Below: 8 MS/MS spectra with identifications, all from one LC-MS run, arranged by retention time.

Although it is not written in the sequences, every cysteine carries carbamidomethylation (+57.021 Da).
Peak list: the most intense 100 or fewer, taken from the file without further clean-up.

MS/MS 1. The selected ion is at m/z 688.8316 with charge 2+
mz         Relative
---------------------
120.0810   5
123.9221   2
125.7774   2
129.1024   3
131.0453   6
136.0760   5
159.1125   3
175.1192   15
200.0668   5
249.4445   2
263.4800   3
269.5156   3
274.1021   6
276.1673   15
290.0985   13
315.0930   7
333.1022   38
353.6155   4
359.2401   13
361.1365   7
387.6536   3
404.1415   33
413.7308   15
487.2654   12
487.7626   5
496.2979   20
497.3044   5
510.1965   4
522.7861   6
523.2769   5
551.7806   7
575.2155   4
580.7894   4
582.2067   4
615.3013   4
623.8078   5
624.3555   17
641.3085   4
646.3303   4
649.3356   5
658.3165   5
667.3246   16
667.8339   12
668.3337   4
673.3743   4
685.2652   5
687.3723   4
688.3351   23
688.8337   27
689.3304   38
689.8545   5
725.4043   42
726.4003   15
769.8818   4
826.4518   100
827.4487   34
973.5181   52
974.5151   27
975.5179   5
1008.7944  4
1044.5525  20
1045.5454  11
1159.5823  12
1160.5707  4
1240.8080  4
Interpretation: [Carbamyl]-SSDAFTTQHALR 0.99
PTMs: carbamylation on the N-terminus
Formula: C57H89N19O21
Explained intensity: 72%
Taxon: Homo sapiens
Order taken from the database: A10-L11
Assigned peaks:
- y1, 175.1192
- y3, 359.2401
- y4, 496.2979
- y5, 624.3555
- y6, 725.4043
- y7, 826.4518
- y7^2, 413.7308
- y8, 973.5181
- y8^2, 487.2654
- y9, 1044.5525
- y9^2, 522.7861
- y10, 1159.5823
- y11^2, 623.8078
- b1, 131.0453
- b3, 333.1022
- b4, 404.1415
- y11-NH3^2, 615.3013
- b2-H2O, 200.0668
- b3-H2O, 315.0930
- prec^2, 688.8337
- internal SDA, 274.1021
- imm(F), 120.0810
- y8^2+i, 487.7626
- y4+i, 497.3044
- prec^2+i, 689.3304
- y7+i, 827.4487
- y8+i, 974.5151
- y8+2i, 975.5179

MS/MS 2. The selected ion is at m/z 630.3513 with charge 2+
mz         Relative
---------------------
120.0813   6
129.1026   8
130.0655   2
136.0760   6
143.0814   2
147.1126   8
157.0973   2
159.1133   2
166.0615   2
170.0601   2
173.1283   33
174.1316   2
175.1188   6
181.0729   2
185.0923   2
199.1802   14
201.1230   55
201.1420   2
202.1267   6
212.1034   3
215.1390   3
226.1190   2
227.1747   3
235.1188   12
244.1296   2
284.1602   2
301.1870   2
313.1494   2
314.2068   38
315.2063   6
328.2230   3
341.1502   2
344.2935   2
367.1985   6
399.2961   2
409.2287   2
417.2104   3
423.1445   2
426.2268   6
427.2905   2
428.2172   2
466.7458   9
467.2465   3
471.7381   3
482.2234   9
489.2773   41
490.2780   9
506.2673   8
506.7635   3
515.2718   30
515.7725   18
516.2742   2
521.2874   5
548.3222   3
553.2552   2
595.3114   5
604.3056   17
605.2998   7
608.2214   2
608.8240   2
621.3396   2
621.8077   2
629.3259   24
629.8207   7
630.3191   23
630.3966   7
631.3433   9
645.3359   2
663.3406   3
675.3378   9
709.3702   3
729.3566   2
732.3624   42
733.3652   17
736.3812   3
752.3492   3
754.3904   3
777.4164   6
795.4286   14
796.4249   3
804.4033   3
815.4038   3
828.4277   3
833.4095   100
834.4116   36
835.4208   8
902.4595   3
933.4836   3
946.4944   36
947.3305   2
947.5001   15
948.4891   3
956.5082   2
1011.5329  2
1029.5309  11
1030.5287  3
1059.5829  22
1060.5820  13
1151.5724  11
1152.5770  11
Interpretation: TVLITGAN[Deamidated]SGLGR 0.99
PTMs: deamidation on N8
Formula: C53H94N16O19
Explained intensity: 60%
Taxon: Homo sapiens
Order taken from the database: T1-V2, S9-G12
Assigned peaks:
- y1, 175.1188
- y5, 489.2773
- y6, 604.3056
- y7, 675.3378
- y8, 732.3624
- y9, 833.4095
- y9^2, 417.2104
- y10, 946.4944
- y11, 1059.5829
- b2, 201.1230
- b3, 314.2068
- b4, 427.2905
- y9-H2O, 815.4038
- y11-H2O^2, 521.2874
- b8-NH3, 754.3904
- b11-NH3, 1011.5329
- a2, 173.1283
- a4, 399.2961
- prec-H2O^2, 621.3396
- internal LI-CO, 199.1802
- internal IT, 215.1390
- internal LI, 227.1747
- internal LIT, 328.2230
- a2+i, 174.1316
- b2+i, 202.1267
- y5+i, 490.2780
- y8+i, 733.3652
- y9+i, 834.4116
- y9+2i, 835.4208
- y10+i, 947.5001
- y11+i, 1060.5820

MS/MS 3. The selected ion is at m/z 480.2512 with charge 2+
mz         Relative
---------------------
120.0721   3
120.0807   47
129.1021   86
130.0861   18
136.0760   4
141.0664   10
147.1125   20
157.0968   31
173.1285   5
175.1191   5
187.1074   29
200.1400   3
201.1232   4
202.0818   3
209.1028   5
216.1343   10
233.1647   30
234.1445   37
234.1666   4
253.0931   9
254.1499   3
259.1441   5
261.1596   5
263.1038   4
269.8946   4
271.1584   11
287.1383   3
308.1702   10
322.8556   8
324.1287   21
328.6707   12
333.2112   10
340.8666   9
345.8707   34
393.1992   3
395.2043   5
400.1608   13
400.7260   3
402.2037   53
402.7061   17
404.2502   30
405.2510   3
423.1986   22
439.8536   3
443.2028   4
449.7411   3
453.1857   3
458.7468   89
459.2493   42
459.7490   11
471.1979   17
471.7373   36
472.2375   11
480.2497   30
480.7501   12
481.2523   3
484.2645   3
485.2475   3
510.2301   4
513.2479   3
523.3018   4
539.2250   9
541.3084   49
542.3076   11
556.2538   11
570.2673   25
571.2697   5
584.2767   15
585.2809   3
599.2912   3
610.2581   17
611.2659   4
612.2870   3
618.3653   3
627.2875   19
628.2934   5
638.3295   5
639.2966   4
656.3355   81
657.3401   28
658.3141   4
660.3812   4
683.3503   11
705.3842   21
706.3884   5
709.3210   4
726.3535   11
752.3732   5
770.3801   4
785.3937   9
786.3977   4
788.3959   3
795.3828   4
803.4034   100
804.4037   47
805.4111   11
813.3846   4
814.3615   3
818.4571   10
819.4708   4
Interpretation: [Carbamyl]-LFDHAVSK 0.99
PTMs: carbamylation on the N-terminus
Formula: C43H66N12O13
Explained intensity: 68%
Taxon: Homo sapiens
Order taken from the database: none
Assigned peaks:
- y1, 147.1125
- y2, 234.1445
- y3, 333.2112
- y4, 404.2502
- y5, 541.3084
- y5^2, 271.1584
- y6, 656.3355
- y6^2, 328.6707
- y7, 803.4034
- y7^2, 402.2037
- b1, 157.0968
- b4, 556.2538
- b5, 627.2875
- b6, 726.3535
- b7, 813.3846
- y1-NH3, 130.0861
- y2-H2O, 216.1343
- y5-H2O, 523.3018
- y6-H2O, 638.3295
- y7-H2O, 785.3937
- y7-H2O^2, 393.1992
- b7-H2O, 795.3828
- a1, 129.1021
- a5, 599.2912
- prec-NH3^2, 471.7373
- prec^2, 480.2497
- internal VS, 187.1074
- internal HA, 209.1028
- internal DH, 253.0931
- internal FD, 263.1038
- internal HAV, 308.1702
- internal DHA, 324.1287
- internal HAVS, 395.2043
- internal FDH, 400.1608
- internal DHAV, 423.1986
- internal FDHA, 471.1979
- imm(F), 120.0807
- y7^2+i, 402.7061
- y4+i, 405.2510
- prec-NH3^2+i, 472.2375
- prec^2+i, 480.7501
- prec^2+2i, 481.2523
- y5+i, 542.3076
- b5+i, 628.2934
- y6+i, 657.3401
- y7-H2O+i, 786.3977
- y7+i, 804.4037
- y7+2i, 805.4111

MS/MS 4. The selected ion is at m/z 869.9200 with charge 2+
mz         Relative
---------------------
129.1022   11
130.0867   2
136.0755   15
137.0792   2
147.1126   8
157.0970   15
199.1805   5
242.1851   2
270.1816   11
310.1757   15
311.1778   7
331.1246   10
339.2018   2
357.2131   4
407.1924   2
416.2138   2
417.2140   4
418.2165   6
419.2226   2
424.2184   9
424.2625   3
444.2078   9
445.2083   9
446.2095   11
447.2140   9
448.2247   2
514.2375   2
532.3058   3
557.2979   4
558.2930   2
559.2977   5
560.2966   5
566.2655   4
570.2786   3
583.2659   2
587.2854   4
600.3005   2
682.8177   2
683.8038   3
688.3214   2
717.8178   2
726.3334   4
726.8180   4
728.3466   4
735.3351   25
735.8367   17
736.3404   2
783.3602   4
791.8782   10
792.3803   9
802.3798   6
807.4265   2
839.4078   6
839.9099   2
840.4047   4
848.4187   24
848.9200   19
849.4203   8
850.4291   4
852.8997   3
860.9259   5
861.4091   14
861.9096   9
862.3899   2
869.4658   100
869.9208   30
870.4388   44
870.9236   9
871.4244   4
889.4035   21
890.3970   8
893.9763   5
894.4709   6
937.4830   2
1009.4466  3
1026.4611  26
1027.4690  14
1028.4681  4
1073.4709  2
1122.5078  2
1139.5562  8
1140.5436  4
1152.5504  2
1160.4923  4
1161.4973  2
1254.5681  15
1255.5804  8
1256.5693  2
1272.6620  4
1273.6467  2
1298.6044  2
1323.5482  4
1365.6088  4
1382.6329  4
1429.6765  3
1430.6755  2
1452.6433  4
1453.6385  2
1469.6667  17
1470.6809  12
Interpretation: [Carbamyl]-LISQDIHSNTYNYK 0.99
PTMs: carbamylation on the N-terminus
Formula: C76H115N21O26
Explained intensity: 56%
Taxon: Homo sapiens
Order taken from the database: none
Assigned peaks:
- y1, 147.1126
- y2, 310.1757
- y3, 424.2184
- y4, 587.2854
- y5, 688.3214
- y6, 802.3798
- y7, 889.4035
- y7^2, 445.2083
- y8, 1026.4611
- y9, 1139.5562
- y9^2, 570.2786
- y10, 1254.5681
- y11, 1382.6329
- y12, 1469.6667
- y12^2, 735.3351
- y13^2, 791.8782
- b1, 157.0970
- b2, 270.1816
- b3, 357.2131
- b5, 600.3005
- b8, 937.4830
- b10, 1152.5504
- b12, 1429.6765
- y1-NH3, 130.0867
- y3-NH3, 407.1924
- y8-NH3, 1009.4466
- y9-NH3, 1122.5078
- y11-NH3, 1365.6088
- y11-H2O^2, 682.8177
- y12-NH3, 1452.6433
- y12-H2O^2, 726.3334
- y12-NH3^2, 726.8180
- y13-NH3^2, 783.3602
- b3-H2O, 339.2018
- b5-NH3, 583.2659
- b7-NH3^2, 417.2140
- b11-NH3, 1298.6044
- a1, 129.1022
- a2, 242.1851
- prec-H2O^2, 860.9259
- prec-NH3^2, 861.4091
- prec^2, 869.9208
- internal SQD, 331.1246
- internal ISQD, 444.2078
- imm(Y), 136.0755
- imm(Y)+i, 137.0792
- y2+i, 311.1778
- y12^2+i, 735.8367
- y12^2+2i, 736.3404
- y13^2+i, 792.3803
- prec-NH3^2+i, 861.9096
- y8+i, 1027.4690
- y8+2i, 1028.4681
- y10+i, 1255.5804
- b12+i, 1430.6755
- y12-NH3+i, 1453.6385
- y12+i, 1470.6809

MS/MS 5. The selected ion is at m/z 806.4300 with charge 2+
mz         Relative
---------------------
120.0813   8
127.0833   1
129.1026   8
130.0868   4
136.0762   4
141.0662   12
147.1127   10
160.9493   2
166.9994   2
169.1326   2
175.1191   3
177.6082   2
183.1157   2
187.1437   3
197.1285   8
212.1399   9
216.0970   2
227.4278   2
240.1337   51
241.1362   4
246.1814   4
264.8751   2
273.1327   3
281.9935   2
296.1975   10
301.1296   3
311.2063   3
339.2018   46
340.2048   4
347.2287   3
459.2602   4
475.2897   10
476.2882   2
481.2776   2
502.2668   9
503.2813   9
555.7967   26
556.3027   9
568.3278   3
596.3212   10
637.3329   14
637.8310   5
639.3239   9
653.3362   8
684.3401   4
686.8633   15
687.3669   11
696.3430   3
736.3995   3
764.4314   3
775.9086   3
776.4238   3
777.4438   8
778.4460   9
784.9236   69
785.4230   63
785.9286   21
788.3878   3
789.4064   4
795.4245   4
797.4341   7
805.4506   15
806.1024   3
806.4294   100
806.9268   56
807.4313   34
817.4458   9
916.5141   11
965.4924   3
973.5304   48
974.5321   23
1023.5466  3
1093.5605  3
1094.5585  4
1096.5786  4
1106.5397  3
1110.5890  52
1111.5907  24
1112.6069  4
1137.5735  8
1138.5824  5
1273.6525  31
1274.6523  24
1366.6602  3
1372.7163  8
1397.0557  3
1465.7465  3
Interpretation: [Carbamyl]-PVVYHGVNLDQTVK 0.99
PTMs: carbamylation on the N-terminus
Formula: C72H114N20O22
Explained intensity: 70%
Taxon: Homo sapiens
Order taken from the database: N8-D10
Assigned peaks:
- y1, 147.1127
- y2, 246.1814
- y3, 347.2287
- y4, 475.2897
- y7, 817.4458
- y8, 916.5141
- y9, 973.5304
- y10, 1110.5890
- y10^2, 555.7967
- y11, 1273.6525
- y11^2, 637.3329
- y12, 1372.7163
- y12^2, 686.8633
- y13^2, 736.3995
- b1, 141.0662
- b2, 240.1337
- b3, 339.2018
- b4, 502.2668
- b5, 639.3239
- b6, 696.3430
- b7, 795.4245
- b10, 1137.5735
- b12, 1366.6602
- b13, 1465.7465
- y1-H2O, 129.1026
- y1-NH3, 130.0868
- y10-NH3, 1093.5605
- a2, 212.1399
- a3, 311.2063
- prec-H2O^2, 797.4341
- prec^2, 806.4294
- internal YH-CO, 273.1327
- internal YH, 301.1296
- imm(Y), 136.0762
- b2+i, 241.1362
- b3+i, 340.2048
- y10^2+i, 556.3027
- y11^2+i, 637.8310
- y12^2+i, 687.3669
- prec^2+i, 806.9268
- prec^2+2i, 807.4313
- y9+i, 974.5321
- y10-NH3+i, 1094.5585
- y10+i, 1111.5907
- b10+i, 1138.5824
- y11+i, 1274.6523

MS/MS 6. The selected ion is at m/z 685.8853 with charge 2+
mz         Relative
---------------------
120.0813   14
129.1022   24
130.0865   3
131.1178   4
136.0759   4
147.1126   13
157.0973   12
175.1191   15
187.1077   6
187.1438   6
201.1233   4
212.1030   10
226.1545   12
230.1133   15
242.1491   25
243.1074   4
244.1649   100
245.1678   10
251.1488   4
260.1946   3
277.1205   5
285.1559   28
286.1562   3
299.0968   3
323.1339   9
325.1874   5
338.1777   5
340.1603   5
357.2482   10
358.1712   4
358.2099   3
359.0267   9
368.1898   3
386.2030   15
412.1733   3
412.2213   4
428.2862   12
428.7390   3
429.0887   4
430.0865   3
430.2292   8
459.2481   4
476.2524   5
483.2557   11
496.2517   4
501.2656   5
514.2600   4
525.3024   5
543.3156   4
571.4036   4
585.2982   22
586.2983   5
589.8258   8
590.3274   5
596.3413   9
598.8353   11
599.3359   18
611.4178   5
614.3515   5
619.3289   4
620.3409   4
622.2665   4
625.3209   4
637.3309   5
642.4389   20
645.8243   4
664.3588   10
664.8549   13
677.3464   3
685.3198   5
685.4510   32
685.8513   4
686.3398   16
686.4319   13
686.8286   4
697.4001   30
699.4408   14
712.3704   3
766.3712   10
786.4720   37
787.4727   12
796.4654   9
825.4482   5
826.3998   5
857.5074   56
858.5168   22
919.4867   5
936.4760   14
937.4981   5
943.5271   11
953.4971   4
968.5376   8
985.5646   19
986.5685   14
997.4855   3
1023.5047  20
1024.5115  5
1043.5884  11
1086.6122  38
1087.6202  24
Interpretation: [Carbamyl]-LQTQASATVAIPK 0.99
PTMs: carbamylation on the N-terminus
Formula: C59H103N17O20
Explained intensity: 54%
Taxon: Homo sapiens
Order taken from the database: A7-V9
Assigned peaks:
- y1, 147.1126
- y2, 244.1649
- y3, 357.2482
- y4, 428.2862
- y7, 699.4408
- y8, 786.4720
- y9, 857.5074
- y10, 985.5646
- y11, 1086.6122
- b1, 157.0973
- b2, 285.1559
- b3, 386.2030
- b4, 514.2600
- b5, 585.2982
- y1-NH3, 130.0865
- y2-H2O, 226.1545
- y10-NH3, 968.5376
- y12-H2O^2, 598.8353
- b3-H2O, 368.1898
- b4-H2O, 496.2517
- b8-H2O, 826.3998
- b10-NH3, 997.4855
- a1, 129.1022
- a3, 358.2099
- internal TV, 201.1233
- internal QT-H2O, 212.1030
- internal QT, 230.1133
- internal QTQ-H2O, 340.1603
- internal QTQ, 358.1712
- y2+i, 245.1678
- b2+i, 286.1562
- b5+i, 586.2983
- y8+i, 787.4727
- y9+i, 858.5168
- y10+i, 986.5685
- y11+i, 1087.6202

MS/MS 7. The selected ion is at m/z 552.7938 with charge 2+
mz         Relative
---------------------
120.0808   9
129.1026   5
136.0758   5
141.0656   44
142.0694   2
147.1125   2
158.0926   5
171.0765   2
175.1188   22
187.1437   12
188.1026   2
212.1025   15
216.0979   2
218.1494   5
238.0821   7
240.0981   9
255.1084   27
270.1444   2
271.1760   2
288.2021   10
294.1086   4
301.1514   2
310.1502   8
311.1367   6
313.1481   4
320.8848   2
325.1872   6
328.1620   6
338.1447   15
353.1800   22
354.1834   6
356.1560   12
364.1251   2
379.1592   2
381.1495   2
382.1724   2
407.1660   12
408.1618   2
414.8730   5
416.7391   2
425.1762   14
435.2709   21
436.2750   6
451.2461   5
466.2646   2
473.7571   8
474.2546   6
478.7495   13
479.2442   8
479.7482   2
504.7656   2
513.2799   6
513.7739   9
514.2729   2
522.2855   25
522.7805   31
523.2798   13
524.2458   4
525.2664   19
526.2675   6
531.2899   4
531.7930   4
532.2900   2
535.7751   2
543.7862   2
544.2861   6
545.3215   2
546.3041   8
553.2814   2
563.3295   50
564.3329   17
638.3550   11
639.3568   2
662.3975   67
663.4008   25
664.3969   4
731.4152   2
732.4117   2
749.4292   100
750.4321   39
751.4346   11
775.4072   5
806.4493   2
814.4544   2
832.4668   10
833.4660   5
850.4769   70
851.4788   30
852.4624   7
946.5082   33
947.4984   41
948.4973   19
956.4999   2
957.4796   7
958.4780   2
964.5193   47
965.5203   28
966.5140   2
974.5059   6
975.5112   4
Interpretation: [Carbamyl]-PNTSVQFLR 0.99
PTMs: carbamylation on the N-terminus
Formula: C48H77N15O15
Explained intensity: 69%
Taxon: Homo sapiens
Order taken from the database: none
Assigned peaks:
- y1, 175.1188
- y2, 288.2021
- y3, 435.2709
- y4, 563.3295
- y5, 662.3975
- y6, 749.4292
- y7, 850.4769
- y8, 964.5193
- b1, 141.0656
- b2, 255.1084
- b3, 356.1560
- y1-NH3, 158.0926
- y2-NH3, 271.1760
- y4-H2O, 545.3215
- y4-NH3, 546.3041
- y6-H2O, 731.4152
- y7-H2O, 832.4668
- y7-H2O^2, 416.7391
- y8-H2O, 946.5082
- y8-NH3, 947.4984
- y8-H2O^2, 473.7571
- b2-NH3, 238.0821
- b3-H2O, 338.1447
- b4-H2O, 425.1762
- b5-H2O, 524.2458
- a3, 328.1620
- prec-H2O^2, 543.7862
- internal NT-CO, 188.1026
- internal NT, 216.0979
- imm(F), 120.0808
- b1+i, 142.0694
- y3+i, 436.2750
- y8-H2O^2+i, 474.2546
- y4+i, 564.3329
- y5+i, 663.4008
- y6+i, 750.4321
- y6+2i, 751.4346
- y7-H2O+i, 833.4660
- y7+i, 851.4788
- y8-NH3+i, 948.4973
- y8+i, 965.5203

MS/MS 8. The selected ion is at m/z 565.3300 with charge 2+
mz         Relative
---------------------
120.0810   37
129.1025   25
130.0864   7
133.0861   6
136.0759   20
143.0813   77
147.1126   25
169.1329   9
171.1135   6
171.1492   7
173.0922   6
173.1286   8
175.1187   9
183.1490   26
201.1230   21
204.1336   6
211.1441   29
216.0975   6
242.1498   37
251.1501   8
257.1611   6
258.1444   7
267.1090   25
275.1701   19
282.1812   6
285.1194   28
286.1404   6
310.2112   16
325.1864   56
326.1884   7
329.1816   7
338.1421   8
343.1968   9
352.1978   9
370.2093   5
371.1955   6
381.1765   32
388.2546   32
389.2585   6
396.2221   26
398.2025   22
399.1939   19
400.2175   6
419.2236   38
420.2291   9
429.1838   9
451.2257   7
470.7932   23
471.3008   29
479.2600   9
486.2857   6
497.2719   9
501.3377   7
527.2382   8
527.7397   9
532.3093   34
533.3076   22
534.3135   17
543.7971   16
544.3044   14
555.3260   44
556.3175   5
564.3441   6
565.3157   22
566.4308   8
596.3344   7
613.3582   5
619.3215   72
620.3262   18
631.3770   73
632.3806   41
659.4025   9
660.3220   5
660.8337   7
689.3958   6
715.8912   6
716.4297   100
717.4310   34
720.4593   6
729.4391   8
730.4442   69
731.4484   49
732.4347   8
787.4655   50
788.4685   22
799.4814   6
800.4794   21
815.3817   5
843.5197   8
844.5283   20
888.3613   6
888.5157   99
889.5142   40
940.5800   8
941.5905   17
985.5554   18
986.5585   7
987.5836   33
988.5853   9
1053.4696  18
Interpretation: [Carbamyl]-VVTAGSAILQK 0.99
PTMs: carbamylation on the N-terminus
Formula: C49H88N14O16
Explained intensity: 38%
Taxon: Homo sapiens
Order taken from the database: S6-A7
Assigned peaks:
- y1, 147.1126
- y2, 275.1701
- y3, 388.2546
- y4, 501.3377
- y6, 659.4025
- y7, 716.4297
- y8, 787.4655
- y9, 888.5157
- y10, 987.5836
- b1, 143.0813
- b2, 242.1498
- b3, 343.1968
- y1-H2O, 129.1025
- y1-NH3, 130.0864
- y2-H2O, 257.1611
- y2-NH3, 258.1444
- b3-H2O, 325.1864
- b4-H2O, 396.2221
- internal AGS, 216.0975
- internal VTAG, 329.1816
- b3-H2O+i, 326.1884
- y3+i, 389.2585
- y7+i, 717.4310
- y8+i, 788.4685
- y9+i, 889.5142
- y10+i, 988.5853

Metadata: Origin (species): Homo sapiens. Method-development study that tests isoelectric focusing of peptides on immobilized pH gradient (IPG) strips as a first fractionation dimension for deep shotgun proteomics of HEK293 cells. Different strip types, strip cutting schemes (e.g. 6 versus 24 pieces), peptide loads (25 µg, 250 µg, 1 mg) and elution steps were compared, with unfractionated digests as reference. Sample conditions: run type: fraction series; strain: HEK293; material: cells; fraction: 08. The enzyme used for digestion was trypsin. The fragments were produced by HCD.